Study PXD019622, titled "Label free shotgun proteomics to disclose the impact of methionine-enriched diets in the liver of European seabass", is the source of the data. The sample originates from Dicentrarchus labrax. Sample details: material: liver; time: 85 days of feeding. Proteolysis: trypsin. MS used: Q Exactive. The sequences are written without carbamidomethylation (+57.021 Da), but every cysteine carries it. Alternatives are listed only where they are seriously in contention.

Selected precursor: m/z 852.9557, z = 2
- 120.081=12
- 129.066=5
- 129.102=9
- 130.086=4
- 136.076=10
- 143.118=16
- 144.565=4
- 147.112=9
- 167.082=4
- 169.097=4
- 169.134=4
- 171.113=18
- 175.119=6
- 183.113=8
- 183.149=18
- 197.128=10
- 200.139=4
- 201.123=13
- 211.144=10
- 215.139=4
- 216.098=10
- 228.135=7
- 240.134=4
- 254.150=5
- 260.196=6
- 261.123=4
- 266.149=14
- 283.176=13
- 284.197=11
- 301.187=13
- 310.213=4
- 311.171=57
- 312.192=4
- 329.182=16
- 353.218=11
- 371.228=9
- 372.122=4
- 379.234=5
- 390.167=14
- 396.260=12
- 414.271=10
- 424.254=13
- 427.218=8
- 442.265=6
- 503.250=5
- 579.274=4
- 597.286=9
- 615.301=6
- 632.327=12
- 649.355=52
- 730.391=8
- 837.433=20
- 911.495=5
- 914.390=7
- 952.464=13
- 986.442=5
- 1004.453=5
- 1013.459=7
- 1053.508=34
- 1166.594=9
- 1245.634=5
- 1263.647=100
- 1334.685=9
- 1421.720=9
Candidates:
- GLLSAPITDSTPYELK: 99%
Modified residues: none
Formula: C77H125N17O26
Matched intensity: 67%
Bonds covered: 11 of 15
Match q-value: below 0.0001
Species: Dicentrarchus labrax
Precursor neutral mass: 1703.897 Da
Order taken from the database: G1-L2, S10-T11, P12-E14
Labelled peaks: 147.112 is y1, 260.196 is y2, 649.355 is y5, 837.433 is y7, 952.464 is y8, 1053.508 is y9, 1166.594 is y10, 1263.647 is y11, 632.327 is y11^2, 1334.685 is y12, 1421.720 is y13, 171.113 is b2, 284.197 is b3, 371.228 is b4, 442.265 is b5, 129.102 is y1-H2O, 130.086 is y1-NH3, 1245.634 is y11-H2O, 353.218 is b4-H2O, 424.254 is b5-H2O, 143.118 is a2, 414.271 is a5, 169.097 is internal AP, 183.113 is internal LS-H2O, 183.149 is internal PI-CO, 197.128 is internal IT-H2O, 201.123 is internal LS, 211.144 is internal PI, 215.139 is internal IT, 261.123 is internal PY, 312.192 is internal PIT, 390.167 is internal PYE, 427.218 is internal PITD, 503.250 is internal PYEL, 615.301 is internal PITDST, 136.076 is immonium Y